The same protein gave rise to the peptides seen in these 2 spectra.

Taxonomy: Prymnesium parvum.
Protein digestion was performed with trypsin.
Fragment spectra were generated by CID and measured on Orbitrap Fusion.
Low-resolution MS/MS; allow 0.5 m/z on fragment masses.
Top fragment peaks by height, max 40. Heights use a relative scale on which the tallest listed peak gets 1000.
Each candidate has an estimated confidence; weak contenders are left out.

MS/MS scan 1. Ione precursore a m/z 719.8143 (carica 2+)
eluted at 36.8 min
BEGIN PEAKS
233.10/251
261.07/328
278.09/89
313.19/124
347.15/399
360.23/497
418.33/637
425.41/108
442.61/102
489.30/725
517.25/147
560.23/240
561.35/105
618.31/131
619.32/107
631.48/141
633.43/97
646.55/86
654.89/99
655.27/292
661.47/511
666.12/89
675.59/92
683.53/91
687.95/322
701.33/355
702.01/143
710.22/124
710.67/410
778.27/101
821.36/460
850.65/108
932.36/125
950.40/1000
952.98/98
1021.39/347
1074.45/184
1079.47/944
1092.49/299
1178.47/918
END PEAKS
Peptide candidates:
* M[Oxidation]IVEEC[Carbamidomethyl]TAAAGDR (99%)
Ion assignments: 233.10 (a2), 261.07 (b2), 347.15 (y3), 360.23 (b3), 418.33 (y4), 489.30 (y5 or b4), 560.23 (y6), 561.35 (y6 iso1), 618.31 (b5), 646.55 (y12^2), 661.47 (y7), 710.67 (precursor-18^2), 778.27 (b6), 821.36 (y8), 932.36 (b8-18 or y9-18), 950.40 (y9), 1021.39 (b9), 1074.45 (b10-18), 1079.47 (y10), 1092.49 (b10), 1178.47 (y11)

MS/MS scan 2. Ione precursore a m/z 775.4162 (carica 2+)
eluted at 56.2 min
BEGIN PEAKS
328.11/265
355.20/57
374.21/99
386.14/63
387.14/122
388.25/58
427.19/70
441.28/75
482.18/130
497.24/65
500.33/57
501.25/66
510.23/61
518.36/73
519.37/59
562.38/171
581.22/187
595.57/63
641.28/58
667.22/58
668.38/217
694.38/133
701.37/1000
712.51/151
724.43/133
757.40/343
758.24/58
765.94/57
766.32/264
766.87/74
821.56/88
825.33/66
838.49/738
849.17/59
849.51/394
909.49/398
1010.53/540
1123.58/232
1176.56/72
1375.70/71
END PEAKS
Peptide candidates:
* VDLVLTAHPTEAQR (99%)
Ion assignments: 328.11 (b3), 374.21 (y3), 427.19 (b4), 562.38 (y10^2), 641.28 (b6), 668.38 (y12^2), 694.38 (b7-18), 701.37 (y6), 712.51 (b7), 766.32 (precursor-18^2), 838.49 (y7), 849.51 (b8), 909.49 (y8), 1010.53 (y9), 1123.58 (y10), 1176.56 (b11), 1375.70 (b13)

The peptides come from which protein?
phosphoenolpyruvate carboxylase (AB1Y20_013305, A0AB34IN59).

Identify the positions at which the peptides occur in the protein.
VDLVLTAHPTEAQR (151-164), MIVEECTAAAGDR (324-336).

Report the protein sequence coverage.
They cover 3% of the protein, 27 of its 947 residues.